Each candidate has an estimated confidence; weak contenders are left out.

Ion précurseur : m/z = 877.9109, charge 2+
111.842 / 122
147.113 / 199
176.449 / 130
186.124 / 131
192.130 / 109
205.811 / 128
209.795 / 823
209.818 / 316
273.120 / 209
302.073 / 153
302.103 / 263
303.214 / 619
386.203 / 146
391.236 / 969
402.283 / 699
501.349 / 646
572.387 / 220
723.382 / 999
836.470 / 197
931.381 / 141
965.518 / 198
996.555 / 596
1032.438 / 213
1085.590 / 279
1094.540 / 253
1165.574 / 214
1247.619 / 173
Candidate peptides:
  TASSDQAEEIC[Trioxidation]AVVRK | probable
Mods: trioxidation on C11 | Calculated monoisotopic mass: 1753.8152 Da | Precursor error: -4.6 ppm | From protein: Triosephosphate isomerase (tpiA, A0A3S6QSM0) | Species: Liquorilactobacillus hordei | Precursor neutral mass: 1753.807 Da
Annotated peaks: y6 723.382 | y3 402.283 | y4 501.349 | y2 303.214 | y9 1094.540 | y5 572.387 | y10 1165.574 | b10 1032.438 | y1 147.113 | y8 965.518 | y7 836.470

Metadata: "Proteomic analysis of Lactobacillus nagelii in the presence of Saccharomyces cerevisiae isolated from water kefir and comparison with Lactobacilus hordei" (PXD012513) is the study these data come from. Experimental condition: organism: Liquorilactobacillus hordei; strain: TMW 1.1822; material: whole culture cells; treatment: none (single culture); time: 10 hour; medium: water kefir medium. Proteins were subjected to digestion with trypsin. Recorded with HCD fragmentation (instrument: Q Exactive HF).